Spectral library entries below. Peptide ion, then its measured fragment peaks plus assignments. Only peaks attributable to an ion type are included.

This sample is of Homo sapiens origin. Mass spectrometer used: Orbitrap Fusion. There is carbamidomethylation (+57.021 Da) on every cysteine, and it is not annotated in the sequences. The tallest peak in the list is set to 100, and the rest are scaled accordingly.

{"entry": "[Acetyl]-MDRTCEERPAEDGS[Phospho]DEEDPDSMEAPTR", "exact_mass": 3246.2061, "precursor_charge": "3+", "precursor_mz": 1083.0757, "peak_mz": [175.119,241.082,259.093,356.193,373.220,444.256,560.730,709.293,766.809,791.372,835.306,887.343,951.859,964.360,985.448,986.433,1003.449,1016.377,1016.895,1050.416,1065.391,1073.897,1077.067,1103.431,1118.484,1122.889,1157.978,1158.465,1179.932,1353.497,1376.554,1491.598,1617.624], "i": [4,9,8,4,4,13,9,6,39,18,8,18,3,4,4,2,57,2,2,100,6,37,3,6,4,9,3,3,6,3,7,2,6], "annotation": ["y1","int. EE-H2O","int. EE","y3-NH3","y3","y4","b8++","b11++","b12++","y7","b6","b15-H3PO4++","b16-H3PO4++","b7","y9-H2O","y9-NH3","y9","b17-H3PO4++","b17-H3PO4++ isotope","precursor-H3PO4+++","b17++","b18-H3PO4++","precursor-H2O+++","b8-NH3","y10","b18++","y21-H3PO4++","y21-H3PO4++ isotope","b20-H3PO4++","b23-H3PO4++","y12","y13","y15-H3PO4"]}
Estimated confidence: near certain, 99%

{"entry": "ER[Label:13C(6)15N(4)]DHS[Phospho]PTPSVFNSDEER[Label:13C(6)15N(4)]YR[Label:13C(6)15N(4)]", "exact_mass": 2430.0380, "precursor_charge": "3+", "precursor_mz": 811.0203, "peak_mz": [185.126,245.075,257.652,279.130,296.157,322.173,348.188,386.693,393.172,411.183,487.721,514.296,548.240,617.261,750.842,751.339,759.850,778.352,805.007,815.362,849.895,858.897,893.406,961.936,1010.931,1011.446,1019.451], "i": [3,1,4,1,2,4,1,8,2,6,2,1,2,14,2,2,7,100,7,2,3,22,3,6,2,2,2], "annotation": ["y1","int. DE","y3++","b2-NH3","b2","y4++","y2","y5++","b3-H2O","b3","y7++","y3","b4","b5-H3PO4","y12-H2O++","y12-NH3++","y12++","precursor-H3PO4+++","precursor-H2O+++","b7-H3PO4","y14-H2O++","y14++","y15-H3PO4++","y16-H3PO4++","y16++","y16++ isotope","y17-H3PO4++"]}
Estimated confidence: very likely, 90%